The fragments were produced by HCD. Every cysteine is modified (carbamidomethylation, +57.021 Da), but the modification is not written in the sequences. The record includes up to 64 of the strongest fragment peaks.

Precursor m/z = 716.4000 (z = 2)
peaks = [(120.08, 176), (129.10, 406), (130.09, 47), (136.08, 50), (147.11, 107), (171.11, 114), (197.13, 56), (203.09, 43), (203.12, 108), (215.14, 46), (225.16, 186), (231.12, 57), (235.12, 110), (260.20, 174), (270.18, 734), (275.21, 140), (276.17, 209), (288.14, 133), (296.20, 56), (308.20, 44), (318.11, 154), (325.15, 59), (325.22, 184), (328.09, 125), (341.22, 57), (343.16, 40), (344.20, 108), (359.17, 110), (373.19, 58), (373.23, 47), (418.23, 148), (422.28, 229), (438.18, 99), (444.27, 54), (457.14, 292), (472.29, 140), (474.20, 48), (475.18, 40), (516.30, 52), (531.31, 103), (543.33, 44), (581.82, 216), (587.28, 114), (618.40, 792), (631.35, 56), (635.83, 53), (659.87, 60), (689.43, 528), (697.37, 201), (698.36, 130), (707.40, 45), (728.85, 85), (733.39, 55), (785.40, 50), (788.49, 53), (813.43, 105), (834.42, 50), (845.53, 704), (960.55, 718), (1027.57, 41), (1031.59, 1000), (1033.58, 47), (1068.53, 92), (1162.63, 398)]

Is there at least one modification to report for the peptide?
Nope.

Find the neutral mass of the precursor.
Evaluating 2 × (m/z − 1.00728) gives 1430.785 Da.

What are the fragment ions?
y1 +K: 147.11
y2 +K: 275.21
y3 +F: 422.28
y5 +PV: 618.40
y6 +A: 689.43
y8 +GV: 845.53
y9 +D: 960.55
y10 +A: 1031.59
y10(2+): 516.30
y11 +M: 1162.63
y11(2+): 581.82
y12(2+) +V: 631.35
y13(2+) +G: 659.87
b2 +LG: 171.11
b3 +V: 270.18
b6 +MAD: 587.28
y1-H2O: 129.10
y1-NH3: 130.09
precursor-H2O(2+): 707.40
internal-PV: 197.13
internal-MA: 203.09
internal-VM-CO: 203.12
internal-VM: 231.12
internal-FK: 276.17
internal-GVM: 288.14
internal-MAD: 318.11
internal-ADGV: 343.16
internal-PVF: 344.20
internal-GVMA: 359.17
internal-PVFK: 472.29
imm. F: 120.08

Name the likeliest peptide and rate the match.
LGVMADGVAPVFKK
Confidence: probable, 90%

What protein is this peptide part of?
WW domain-binding protein 4 (WBP4, O75554), residues 345 to 358.

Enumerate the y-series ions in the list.
y1, y2, y3, y5, y6, y8, y9, y10, y11, y12 and y13.

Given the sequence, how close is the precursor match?
The theoretical value, m/z 716.4051, yields a relative error of -7.1 ppm.